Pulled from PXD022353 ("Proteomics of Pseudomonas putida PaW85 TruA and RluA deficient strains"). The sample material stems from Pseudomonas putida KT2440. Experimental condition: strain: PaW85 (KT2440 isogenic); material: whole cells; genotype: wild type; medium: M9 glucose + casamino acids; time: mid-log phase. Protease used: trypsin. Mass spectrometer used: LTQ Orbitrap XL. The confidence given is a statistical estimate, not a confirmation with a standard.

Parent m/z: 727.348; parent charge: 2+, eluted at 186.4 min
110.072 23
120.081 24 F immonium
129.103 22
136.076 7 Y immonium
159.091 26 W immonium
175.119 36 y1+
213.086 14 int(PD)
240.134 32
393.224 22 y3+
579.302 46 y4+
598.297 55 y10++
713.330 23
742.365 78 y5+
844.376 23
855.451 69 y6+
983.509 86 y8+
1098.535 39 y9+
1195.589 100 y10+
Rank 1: GSNPDGALYWFAR, high
Modifications: none; Formula: C67H92N18O19; Explained intensity: 83%; Cleavages seen: 8 of 12; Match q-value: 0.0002; Protein match: Replication-associated recombination protein A (rarA, Q88FT0); Position in protein: 261-273; Taxon: Pseudomonas putida; Observed mass: 1452.681 Da; Residues the ladder does not order: G1-N3, G6-A7, F11-A12